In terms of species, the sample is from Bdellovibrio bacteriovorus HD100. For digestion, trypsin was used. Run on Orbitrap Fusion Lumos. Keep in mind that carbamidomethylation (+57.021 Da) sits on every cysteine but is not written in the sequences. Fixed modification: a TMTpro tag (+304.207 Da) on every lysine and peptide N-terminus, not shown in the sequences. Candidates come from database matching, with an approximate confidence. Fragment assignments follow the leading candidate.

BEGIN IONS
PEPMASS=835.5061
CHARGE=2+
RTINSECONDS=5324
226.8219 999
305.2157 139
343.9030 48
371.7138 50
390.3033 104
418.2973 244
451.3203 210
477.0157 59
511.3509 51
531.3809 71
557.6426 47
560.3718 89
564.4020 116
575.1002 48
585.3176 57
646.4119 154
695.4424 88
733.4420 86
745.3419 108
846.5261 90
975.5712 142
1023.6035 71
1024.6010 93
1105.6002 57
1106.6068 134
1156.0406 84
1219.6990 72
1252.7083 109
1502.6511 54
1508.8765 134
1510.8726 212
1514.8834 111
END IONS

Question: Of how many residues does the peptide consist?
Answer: 9 residues long.

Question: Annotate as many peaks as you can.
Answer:
y1 451.3203
y2 564.4020
y3 695.4424
y6 1024.6010
y8 1252.7083
b1 418.2973
b2 531.3809
b3 646.4119
b4 733.4420
b5 846.5261
b6 975.5712
b7 1106.6068
b8 1219.6990
a1 390.3033
intact tag 305.2157

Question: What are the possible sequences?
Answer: IIDSLEMLK - confident

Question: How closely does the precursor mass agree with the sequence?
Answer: From the calculated m/z, 835.5063, an error of -0.3 ppm follows.

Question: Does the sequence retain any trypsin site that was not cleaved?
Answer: Missed sites: 0.

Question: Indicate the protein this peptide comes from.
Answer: Propionyl-CoA carboxylase beta chain (pccB, Q6MGR4), residues 498 to 506.